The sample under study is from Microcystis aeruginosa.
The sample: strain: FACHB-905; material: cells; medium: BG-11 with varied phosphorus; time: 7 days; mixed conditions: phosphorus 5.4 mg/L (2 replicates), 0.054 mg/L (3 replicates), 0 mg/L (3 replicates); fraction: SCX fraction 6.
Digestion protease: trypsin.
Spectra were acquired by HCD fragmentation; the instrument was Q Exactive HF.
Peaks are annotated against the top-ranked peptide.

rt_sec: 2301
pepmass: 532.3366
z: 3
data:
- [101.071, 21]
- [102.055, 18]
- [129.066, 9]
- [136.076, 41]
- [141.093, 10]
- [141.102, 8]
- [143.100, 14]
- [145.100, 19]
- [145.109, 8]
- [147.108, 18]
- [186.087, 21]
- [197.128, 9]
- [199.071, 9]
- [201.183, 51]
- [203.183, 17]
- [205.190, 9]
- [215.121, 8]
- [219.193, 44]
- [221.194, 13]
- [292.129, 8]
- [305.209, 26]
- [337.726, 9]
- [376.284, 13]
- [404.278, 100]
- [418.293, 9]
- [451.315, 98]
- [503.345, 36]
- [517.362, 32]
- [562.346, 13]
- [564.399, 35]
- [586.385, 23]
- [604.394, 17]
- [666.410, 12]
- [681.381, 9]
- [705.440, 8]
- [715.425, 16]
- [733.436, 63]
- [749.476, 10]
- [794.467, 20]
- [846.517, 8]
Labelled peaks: Q immonium 101.071; E immonium 102.055; int. GQ 186.087; tag ion 305.209; a1 376.284; b1 404.278; y1 451.315; b2 517.362; y2 564.399; b3-H2O 586.385; b3 604.394; a4 705.440; b4-H2O 715.425; b4 733.436; y4 749.476; b5 846.517
Potential peptides:
- (+304.21)-VLSELGQLK(+304.21) | 99%
Modifications: an iTRAQ 8-plex tag on the N-terminus and an iTRAQ 8-plex tag on K9
Chemical formula: C58[13C]14H127N17[15N]2O20
Theoretical neutral mass: 1593.9915 Da
Bond coverage: 7 of 8
From protein: Na+/H+ antiporter (MAE_62110, B0JL34)
Location: 185-193
Taxon: Microcystis aeruginosa
Measured neutral mass: 1593.988 Da
Residues the ladder does not order: G6-Q7